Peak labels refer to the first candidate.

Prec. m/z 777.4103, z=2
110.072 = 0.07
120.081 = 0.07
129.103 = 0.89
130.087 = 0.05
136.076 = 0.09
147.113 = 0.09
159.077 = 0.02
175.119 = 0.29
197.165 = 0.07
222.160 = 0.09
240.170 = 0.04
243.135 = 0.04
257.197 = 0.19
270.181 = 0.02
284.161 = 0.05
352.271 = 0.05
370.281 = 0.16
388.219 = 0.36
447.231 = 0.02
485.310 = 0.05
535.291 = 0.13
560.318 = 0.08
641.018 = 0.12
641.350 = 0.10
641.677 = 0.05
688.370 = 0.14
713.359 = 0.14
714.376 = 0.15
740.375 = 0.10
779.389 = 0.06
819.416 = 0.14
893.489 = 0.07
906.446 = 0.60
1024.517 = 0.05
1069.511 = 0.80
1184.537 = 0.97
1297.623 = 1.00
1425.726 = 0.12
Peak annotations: 175.119 = y1 +R | 447.231 = y4 +NAS | 560.318 = y5 +L | 688.370 = y6 +Q | 819.416 = y7 +M | 906.446 = y8 +S | 1069.511 = y9 +Y | 1184.537 = y10 +D | 1297.623 = y11 +I | 1425.726 = y12 +K | 713.359 = y12^2 | 257.197 = b2 +KK | 370.281 = b3 +I | 485.310 = b4 +D | 240.170 = b2-NH3 | 352.271 = b3-H2O | 159.077 = internal AS | 136.076 = imm Y
Best hit: KKIDYSMQLNASR (almost certain, 99%)
Modified residues: none
Mass error: +1.9 ppm
Explained intensity: 65%
Bonds covered: 10 of 12
Measured neutral mass: 1552.806 Da
Residues the ladder does not order: N10-S12

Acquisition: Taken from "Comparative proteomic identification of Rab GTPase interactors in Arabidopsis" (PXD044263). The sample was taken from Arabidopsis thaliana. Experimental condition: strain: Col-0; material: roots; treatment: naphthyl acetic acid; dose: 5 µM; time: 3 days after treatment (17 days growth); medium: 0.3x Murashige and Skoog, 1% sucrose, liquid; extract: anti-GFP co-immunoprecipitation of crosslinked microsomes. Enzyme: trypsin. The data come from Q Exactive.